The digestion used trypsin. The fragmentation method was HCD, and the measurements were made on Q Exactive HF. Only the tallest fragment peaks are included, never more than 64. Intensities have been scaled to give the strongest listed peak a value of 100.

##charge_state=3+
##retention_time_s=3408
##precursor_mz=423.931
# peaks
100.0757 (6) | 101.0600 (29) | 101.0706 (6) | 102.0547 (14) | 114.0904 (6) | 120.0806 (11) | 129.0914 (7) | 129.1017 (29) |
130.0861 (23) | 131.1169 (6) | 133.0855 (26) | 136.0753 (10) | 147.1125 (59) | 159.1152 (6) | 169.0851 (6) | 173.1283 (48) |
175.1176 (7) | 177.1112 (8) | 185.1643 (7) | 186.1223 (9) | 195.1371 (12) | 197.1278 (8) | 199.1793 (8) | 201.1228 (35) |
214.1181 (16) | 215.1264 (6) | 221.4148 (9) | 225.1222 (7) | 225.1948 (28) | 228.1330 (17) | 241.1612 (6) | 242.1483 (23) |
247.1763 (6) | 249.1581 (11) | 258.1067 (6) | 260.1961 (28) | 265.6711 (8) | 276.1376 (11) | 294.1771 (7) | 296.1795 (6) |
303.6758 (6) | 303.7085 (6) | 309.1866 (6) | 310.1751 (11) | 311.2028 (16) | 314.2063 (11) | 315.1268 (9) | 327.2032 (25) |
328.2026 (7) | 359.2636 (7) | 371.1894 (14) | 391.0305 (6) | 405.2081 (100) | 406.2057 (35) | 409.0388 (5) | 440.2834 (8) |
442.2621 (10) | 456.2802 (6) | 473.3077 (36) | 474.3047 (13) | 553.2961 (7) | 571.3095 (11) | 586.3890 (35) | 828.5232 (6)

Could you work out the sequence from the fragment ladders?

The uncharged mass of the precursor at m/z 423.931 (3+) is 1268.771 Da.

Take water plus a proton (19.018) as the start and read the y series from the C-terminus:
y1 147.1125: +128.0947 = K
y2 260.1961: +113.0836 = L/I
y3 359.2636: +99.0675 = V
y4 473.3077: +114.0441 = N
y5 586.3890: +113.0813 = L/I
y7 828.5232: +242.1342 = possibly E + L/I, or K + N
Taking the last y ion from MH+ leaves 441.26 = an unread stretch

b ions, from the N-terminus, starting at a proton (1.007):
b2 201.1228: +200.1155 = possibly L/I + S, or T + V
b3 314.2063: +113.0835 = L/I
b4 442.2621: +128.0558 = Q
b5 571.3095: +129.0474 = E

b 571.3095 plus y 586.3890 differs from the neutral mass plus two protons by 113.09 = L/I

Partial sequence: {200.1155}LQELLNVLK. Mass does not tell L from I, so L stands for either.

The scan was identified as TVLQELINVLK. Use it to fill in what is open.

TV accounts for the 200.1155 gap (calc. 200.116).
The whole peptide comes to 1268.770 Da, against 1268.771 measured.

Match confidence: near certain
Peak assignments: 147.1125 (y1) | 260.1961 (y2) | 359.2636 (y3) | 473.3077 (y4) | 586.3890 (y5) | 828.5232 (y7) | 201.1228 (b2) | 314.2063 (b3) | 442.2621 (b4) | 571.3095 (b5) | 129.1017 (y1-H2O) | 130.0861 (y1-NH3) | 456.2802 (y4-NH3) | 553.2961 (b5-H2O) | 173.1283 (a2) | 327.2032 (int INV) | 371.1894 (int LQE) | 440.2834 (int LINV) | 101.0706 (imm. Q) | 102.0547 (imm. E)